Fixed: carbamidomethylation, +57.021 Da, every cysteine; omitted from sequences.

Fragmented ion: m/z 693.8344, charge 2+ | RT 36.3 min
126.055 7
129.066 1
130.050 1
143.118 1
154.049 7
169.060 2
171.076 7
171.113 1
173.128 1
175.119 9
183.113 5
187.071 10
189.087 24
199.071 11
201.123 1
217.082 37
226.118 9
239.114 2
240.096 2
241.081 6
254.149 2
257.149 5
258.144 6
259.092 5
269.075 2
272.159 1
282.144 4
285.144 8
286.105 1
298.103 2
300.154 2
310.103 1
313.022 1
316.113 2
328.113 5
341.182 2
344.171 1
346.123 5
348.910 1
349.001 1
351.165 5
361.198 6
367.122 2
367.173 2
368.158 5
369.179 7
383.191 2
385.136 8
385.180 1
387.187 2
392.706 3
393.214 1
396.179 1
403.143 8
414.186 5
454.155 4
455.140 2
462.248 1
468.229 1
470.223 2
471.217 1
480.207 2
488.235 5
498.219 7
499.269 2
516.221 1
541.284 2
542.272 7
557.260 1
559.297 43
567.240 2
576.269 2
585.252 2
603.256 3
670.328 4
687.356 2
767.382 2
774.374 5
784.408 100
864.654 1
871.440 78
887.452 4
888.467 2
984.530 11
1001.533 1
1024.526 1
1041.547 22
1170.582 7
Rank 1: SEEGLSPQPTWR
Confidence: 99%
Error: -2.4 ppm | Explained intensity: 79% | Bonds covered: 10 of 11 | Protein: Zinc transporter ZIP4 (SLC39A4, Q6P5W5) | Position in protein: 391-402 | Neutral mass: 1385.654 Da | Residues whose order the peaks leave open: S1-E2
Assignments:
m/z 784.408: y6
m/z 871.440: y7
m/z 559.297: y4
m/z 217.082: b2
m/z 189.087: a2
m/z 1041.547: y9
m/z 199.071: b2-H2O
m/z 984.530: y8
m/z 187.071: internal EG
m/z 226.118: internal PQ
m/z 175.119: y1
m/z 385.136: b4-H2O
m/z 403.143: b4
m/z 498.219: b5-H2O
m/z 542.272: y4-NH3
m/z 1170.582: y10
m/z 241.081: internal EE-H2O
m/z 258.144: internal GLS
m/z 361.198: y2
m/z 183.113: internal LS-H2O
m/z 346.123: b3
m/z 259.092: internal EE
m/z 328.113: b3-H2O
m/z 282.144: internal EGL-H2O
m/z 670.328: y5-NH3
m/z 603.256: b6
m/z 392.706: y6²⁺
m/z 687.356: y5
m/z 316.113: internal EEG
m/z 387.187: internal EGLS
m/z 300.154: internal EGL
m/z 585.252: b6-H2O
m/z 169.060: internal EG-H2O
m/z 298.103: internal EEG-H2O
m/z 767.382: y6-NH3
m/z 541.284: y4-H2O
m/z 1024.526: y9-NH3
m/z 462.248: y3
m/z 201.123: internal LS
m/z 143.118: internal GL-CO
m/z 173.128: internal LS-CO
m/z 171.113: internal GL
m/z 344.171: y2-NH3

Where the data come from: organism=Homo sapiens. Note that fragmentation was by HCD.